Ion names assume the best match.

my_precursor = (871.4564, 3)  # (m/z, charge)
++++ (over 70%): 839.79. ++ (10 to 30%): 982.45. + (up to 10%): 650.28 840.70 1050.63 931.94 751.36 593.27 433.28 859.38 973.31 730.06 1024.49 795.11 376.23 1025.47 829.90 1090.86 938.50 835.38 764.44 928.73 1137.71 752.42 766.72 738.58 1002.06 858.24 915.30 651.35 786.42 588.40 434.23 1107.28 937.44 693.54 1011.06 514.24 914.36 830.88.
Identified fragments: y1 = 376.23 | y2 = 433.28 | y3 = 593.27 | y4 = 650.28 | y5 = 751.36 | y7 = 937.44 | y8 = 1024.49 | b13++ = 738.58 | b14++ = 795.11 | b18++ = 982.45 | y4 13C = 651.35 | y5 13C = 752.42 | y8 13C = 1025.47
First choice: ELVNLIDNHQVTVISGETGC(cam)GK(tmt), 90%
Modified residues: carbamidomethylation on C20 and a TMT 6/10/11-plex tag on K22
Elemental formula: C108[13C]4H187N30[15N]O38S
Precursor mass error: -0.2 ppm
Matched intensity: 26%
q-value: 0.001
Protein match: ATP-dependent DNA/RNA helicase DHX36 (DHX36, Q9H2U1)
Order taken from the database: E1-V13, G16-E17

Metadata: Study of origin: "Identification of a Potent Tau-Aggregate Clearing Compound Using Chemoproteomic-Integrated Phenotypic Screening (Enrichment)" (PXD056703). Sample from Homo sapiens. Sample conditions: strain: SH-SY5Y; material: cell lysate; extract: streptavidin enrichment of probe-labelled proteins. Digestion was done with trypsin. Acquired on Orbitrap Fusion Lumos with CID. Fragment masses are of low resolution, good to about 0.5 m/z.